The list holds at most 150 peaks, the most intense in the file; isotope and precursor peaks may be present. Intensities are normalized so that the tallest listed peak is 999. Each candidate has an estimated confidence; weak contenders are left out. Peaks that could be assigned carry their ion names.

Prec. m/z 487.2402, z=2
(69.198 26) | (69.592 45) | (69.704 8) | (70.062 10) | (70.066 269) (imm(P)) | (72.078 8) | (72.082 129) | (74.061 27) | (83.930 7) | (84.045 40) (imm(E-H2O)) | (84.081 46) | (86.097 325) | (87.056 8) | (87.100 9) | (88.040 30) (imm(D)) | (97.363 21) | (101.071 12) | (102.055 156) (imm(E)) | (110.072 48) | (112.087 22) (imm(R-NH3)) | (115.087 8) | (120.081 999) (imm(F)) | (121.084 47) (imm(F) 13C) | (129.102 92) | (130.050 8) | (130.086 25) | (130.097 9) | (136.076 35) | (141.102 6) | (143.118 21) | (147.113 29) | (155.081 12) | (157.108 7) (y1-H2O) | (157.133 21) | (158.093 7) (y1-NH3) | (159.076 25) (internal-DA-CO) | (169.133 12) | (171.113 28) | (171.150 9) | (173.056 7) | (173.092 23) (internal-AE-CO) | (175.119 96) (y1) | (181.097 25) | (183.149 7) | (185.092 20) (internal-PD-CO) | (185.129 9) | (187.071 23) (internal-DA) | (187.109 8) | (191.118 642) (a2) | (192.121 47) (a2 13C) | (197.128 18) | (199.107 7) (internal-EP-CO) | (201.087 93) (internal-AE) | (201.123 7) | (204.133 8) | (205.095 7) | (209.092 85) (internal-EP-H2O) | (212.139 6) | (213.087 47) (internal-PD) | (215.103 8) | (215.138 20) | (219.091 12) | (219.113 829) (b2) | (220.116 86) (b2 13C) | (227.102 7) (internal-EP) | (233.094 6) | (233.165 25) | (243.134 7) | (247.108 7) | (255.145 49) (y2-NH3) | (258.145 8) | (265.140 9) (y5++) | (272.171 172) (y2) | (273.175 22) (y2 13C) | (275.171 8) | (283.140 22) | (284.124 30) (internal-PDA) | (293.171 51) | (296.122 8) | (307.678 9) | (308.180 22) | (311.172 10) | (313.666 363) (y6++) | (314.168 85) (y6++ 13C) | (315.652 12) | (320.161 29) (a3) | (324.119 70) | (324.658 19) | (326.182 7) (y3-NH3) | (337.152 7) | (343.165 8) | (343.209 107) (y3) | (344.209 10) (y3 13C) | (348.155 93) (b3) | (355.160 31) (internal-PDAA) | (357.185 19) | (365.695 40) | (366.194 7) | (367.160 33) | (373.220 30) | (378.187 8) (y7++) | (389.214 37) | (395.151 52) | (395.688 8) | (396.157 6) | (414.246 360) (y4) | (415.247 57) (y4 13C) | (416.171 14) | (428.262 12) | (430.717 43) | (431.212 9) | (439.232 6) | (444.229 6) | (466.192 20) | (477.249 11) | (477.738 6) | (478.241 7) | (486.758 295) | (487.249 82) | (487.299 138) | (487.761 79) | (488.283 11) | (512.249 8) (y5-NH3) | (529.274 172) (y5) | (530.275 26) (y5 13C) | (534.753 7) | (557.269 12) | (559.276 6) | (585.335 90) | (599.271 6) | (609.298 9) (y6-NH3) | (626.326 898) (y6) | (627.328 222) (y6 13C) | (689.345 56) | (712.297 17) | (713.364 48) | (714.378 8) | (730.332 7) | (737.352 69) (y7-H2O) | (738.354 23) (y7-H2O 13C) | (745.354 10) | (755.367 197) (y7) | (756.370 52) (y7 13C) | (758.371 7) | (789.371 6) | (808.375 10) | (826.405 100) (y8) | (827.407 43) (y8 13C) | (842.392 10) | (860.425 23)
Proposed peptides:
#1 FAEPDAAPR	almost certain
Matched intensity: 71% | Protein match: 3D-(3,5/4)-trihydroxycyclohexane-1,2-dione hydrolase (Pden_1675, A1B2M8) | Species: Paracoccus denitrificans | Neutral mass: 972.466 Da | Stretches of unproven order: none

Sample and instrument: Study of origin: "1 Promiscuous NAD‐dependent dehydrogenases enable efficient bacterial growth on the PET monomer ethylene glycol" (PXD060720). The biological material was derived from Paracoccus denitrificans SD1. Cell pellets lysed in detergent with heat and sonication, reduced (TCEP), alkylated (iodoacetamide), SP3 cleanup and tryptic digest, C18 desalting; nanoLC C18 reversed-phase, Orbitrap, data-independent acquisition. Sample conditions: material: cells. Cleavage enzyme: trypsin. Instrument: Orbitrap Exploris 480, HCD.